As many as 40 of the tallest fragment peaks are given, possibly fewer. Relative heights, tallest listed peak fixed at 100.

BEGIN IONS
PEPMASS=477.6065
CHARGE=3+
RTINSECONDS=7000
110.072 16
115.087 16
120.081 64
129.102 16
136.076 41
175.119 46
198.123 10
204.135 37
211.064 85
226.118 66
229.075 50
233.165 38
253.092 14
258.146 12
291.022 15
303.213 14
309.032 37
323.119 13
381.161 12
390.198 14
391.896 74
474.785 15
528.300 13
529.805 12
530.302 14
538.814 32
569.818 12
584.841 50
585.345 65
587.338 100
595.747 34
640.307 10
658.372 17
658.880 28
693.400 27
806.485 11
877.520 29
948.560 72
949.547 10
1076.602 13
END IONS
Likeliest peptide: SGLPQAALNYIKR
Conf.: 99%
Molecular formula: C64H107N19O18
Matched intensity: 40%
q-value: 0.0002
From protein: Adenylosuccinate synthetase (purA, P0A7D6)
Protein positions: 390-402
Protein's organism: Escherichia coli
Precursor neutral mass: 1429.798 Da
Assigned peaks:
- Imm-Y, 136.076
- y(1), 175.119
- b(3), 258.146
- y(2), 303.213
- y(10)^3+, 391.896
- y(8)^2+, 474.785
- y(9)-NH3^2+, 530.302
- y(9)^2+, 538.814
- y(10)^2+, 587.338
- y(5), 693.400
- y(6), 806.485
- y(7), 877.520
- y(8), 948.560
- y(9), 1076.602

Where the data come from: The study covers Escherichia coli and Bacillus subtilis subsp. subtilis 6051-HGW. Cell pellets lysed in SDS/DTT buffer at 95 °C, FASP tryptic digestion; 400-800 ng peptides on C18 precolumn and 50 cm PepMap C18 column, 140 min gradient, Q Exactive Plus, MS1 resolution 70,000, data-dependent MS/MS. Conditions of this sample: strain: K12; material: cells; medium: M9 minimal medium with glucose; treatment: glucose-2-13C labeling; dose: 0% 13C2 glucose (natural abundance). The proteins underwent trypsin digestion. Fragmentation: HCD; instrument: Q Exactive Plus.